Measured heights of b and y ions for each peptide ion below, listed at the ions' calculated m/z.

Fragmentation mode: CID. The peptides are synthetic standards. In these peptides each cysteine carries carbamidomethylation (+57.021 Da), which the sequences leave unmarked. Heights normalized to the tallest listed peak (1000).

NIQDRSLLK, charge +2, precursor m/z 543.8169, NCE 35
228.134(110) "b2";
260.197(120) "y2";
356.193(50) "b3";
357.680(20) "b6++";
373.281(20) "y3";
414.222(40) "b7++";
430.253(150) "y7++";
460.313(60) "y4";
471.220(200) "b4";
486.795(120) "y8++";
616.414(540) "y5";
627.321(50) "b5";
714.353(100) "b6";
731.441(190) "y6";
827.437(540) "b7";
859.500(550) "y7";
940.521(1000) "b8"

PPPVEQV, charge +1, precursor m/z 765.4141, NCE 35
246.145(10) "y2";
375.187(20) "y3";
391.234(170) "b4";
474.256(60) "y4";
520.277(290) "b5";
571.309(330) "y5";
648.335(140) "b6";
668.361(1000) "y6"

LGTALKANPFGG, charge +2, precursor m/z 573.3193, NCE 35
272.160(62) "b3";
280.129(62) "y3";
343.198(125) "b4";
377.182(750) "y4";
433.758(312) "b9++";
456.282(312) "b5";
488.267(219) "y10++";
491.225(281) "y5";
507.293(1000) "b10++";
516.777(62) "y11++";
535.803(438) "b11++";
562.262(125) "y6";
584.377(94) "b6";
655.414(188) "b7";
690.357(562) "y7";
769.457(844) "b8";
803.441(531) "y8";
866.509(31) "b9";
874.478(188) "y9";
975.526(62) "y10";
1013.578(31) "b10";
1032.547(62) "y11"

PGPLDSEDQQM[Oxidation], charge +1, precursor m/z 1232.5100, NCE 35
365.218(20) "b4";
480.245(270) "b5";
537.197(30) "y4";
567.277(20) "b6";
666.240(10) "y5";
696.320(160) "b7";
753.272(190) "y6";
811.347(1000) "b8";
868.299(40) "y7";
939.405(170) "b9";
1067.464(470) "b10";
1078.436(290) "y9";
1135.457(60) "y10"

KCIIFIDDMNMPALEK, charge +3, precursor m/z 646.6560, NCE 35
258.154(30) "b4++";
276.155(120) "y2";
279.168(20) "y5++";
344.689(30) "y6++";
388.230(50) "b6++";
389.239(70) "y3";
401.710(110) "y7++";
402.217(10) "b3";
445.744(90) "b7++";
460.277(80) "y4";
467.230(60) "y8++";
503.257(200) "b8++";
515.301(200) "b4";
524.744(100) "y9++";
557.329(1000) "y5";
568.778(250) "b9++";
582.257(130) "y10++";
625.799(350) "b10++";
638.799(70) "y11++";
662.369(230) "b5";
688.370(360) "y6";
691.319(720) "b11++";
712.333(190) "y12++";
739.846(60) "b12++";
768.875(40) "y13++";
775.453(270) "b6";
802.413(620) "y7";
825.417(10) "y14++";
831.906(620) "b14++";
890.480(70) "b7";
896.428(310) "b15++";
905.433(70) "y15++";
933.453(100) "y8";
1005.507(180) "b8";
1048.480(50) "y9";
1136.548(50) "b9";
1163.507(50) "y10";
1250.591(30) "b10"

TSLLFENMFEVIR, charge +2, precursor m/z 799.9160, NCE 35
288.203(130) "y2";
302.171(80) "b3";
387.271(280) "y3";
397.715(50) "y6++";
415.255(150) "b4";
516.314(450) "y4";
562.324(110) "b5";
592.792(60) "y9++";
649.334(90) "y10++";
663.382(490) "y5";
691.366(100) "b6";
705.876(170) "y11++";
749.392(20) "y12++";
794.423(40) "y6";
908.466(540) "y7";
936.450(130) "b8";
1037.508(760) "y8";
1083.518(140) "b9";
1184.577(1000) "y9";
1212.561(130) "b10";
1297.661(190) "y10";
1311.629(140) "b11";
1410.745(20) "y11";
1424.713(250) "b12"

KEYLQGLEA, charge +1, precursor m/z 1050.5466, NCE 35
421.208(20) "b3";
517.262(80) "y5";
534.292(110) "b4";
630.346(80) "y6";
662.351(180) "b5";
719.372(70) "b6";
793.409(60) "y7";
832.456(790) "b7";
922.452(30) "y8";
961.499(1000) "b8"

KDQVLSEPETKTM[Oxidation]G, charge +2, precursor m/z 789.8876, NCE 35
244.129(98) "b2";
324.122(98) "y3";
452.217(122) "y4";
454.705(49) "y8++";
471.256(98) "b4";
553.265(317) "y5";
554.763(73) "y10++";
584.340(390) "b5";
628.330(49) "b11++";
668.327(24) "y12++";
671.372(146) "b6";
678.854(171) "b12++";
725.840(49) "y13++";
752.372(390) "b13++";
779.360(1000) "y7";
800.415(439) "b7";
908.403(171) "y8";
995.435(683) "y9";
1026.510(293) "b9";
1108.519(390) "y10";
1127.558(171) "b10";
1207.588(73) "y11";
1255.653(390) "b11";
1335.646(73) "y12";
1356.701(49) "b12";
1450.673(98) "y13"

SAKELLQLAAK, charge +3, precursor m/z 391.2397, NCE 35
147.113(40) "y1";
159.076(90) "b2";
201.639(60) "y4++";
218.150(80) "y2";
265.668(270) "y5++";
287.171(50) "b3";
289.187(360) "y3";
321.695(730) "b6++";
402.271(900) "y4";
416.214(20) "b4";
442.266(160) "b8++";
443.274(120) "y8++";
477.785(90) "b9++";
507.321(620) "y9++";
513.303(260) "b10++";
529.298(410) "b5";
530.330(1000) "y5";
542.840(40) "y10++";
642.382(300) "b6";
643.414(150) "y6";
770.441(100) "b7"

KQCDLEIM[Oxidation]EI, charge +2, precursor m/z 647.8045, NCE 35
257.161(20) "b2";
261.145(130) "y2";
408.180(500) "y3";
417.191(60) "b3";
444.218(30) "b7++";
517.736(230) "b8++";
521.264(450) "y4";
532.218(100) "b4";
582.257(1000) "b9++";
763.391(60) "y6";
774.345(710) "b6";
878.418(50) "y7";
887.429(970) "b7";
1034.464(720) "b8";
1038.448(70) "y8";
1163.507(100) "b9";
1166.507(10) "y9"

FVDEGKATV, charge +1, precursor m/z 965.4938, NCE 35
362.171(60) "b3";
418.266(40) "y4";
475.287(130) "y5";
491.214(110) "b4";
548.235(150) "b5";
604.330(200) "y6";
676.330(410) "b6";
719.357(200) "y7";
747.367(1000) "b7";
848.415(730) "b8"

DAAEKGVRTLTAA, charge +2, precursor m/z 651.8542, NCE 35
187.071(30) "b2";
258.108(140) "b3";
262.140(20) "y3";
316.690(20) "y6++";
336.172(20) "b7++";
375.224(190) "y4";
387.151(130) "b4";
414.222(90) "b8++";
458.782(190) "y9++";
464.746(40) "b9++";
476.271(40) "y5";
515.246(90) "b5";
521.288(130) "b10++";
523.304(150) "y10++";
558.822(380) "y11++";
571.812(250) "b11++";
572.267(180) "b6";
594.341(560) "y12++";
607.330(390) "b12++";
632.373(310) "y6";
671.336(80) "b7";
731.441(170) "y7";
788.462(1000) "y8";
827.437(190) "b8";
916.557(350) "y9";
928.485(50) "b9";
1041.569(140) "b10";
1045.600(90) "y10";
1116.637(20) "y11";
1142.616(20) "b11"

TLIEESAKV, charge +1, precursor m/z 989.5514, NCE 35
317.218(18) "y3";
328.223(273) "b3";
404.250(491) "y4";
457.266(309) "b4";
533.293(673) "y5";
586.308(382) "b5";
662.336(582) "y6";
673.340(455) "b6";
744.377(1000) "b7";
775.420(563) "y7";
872.472(563) "b8";
888.504(91) "y8"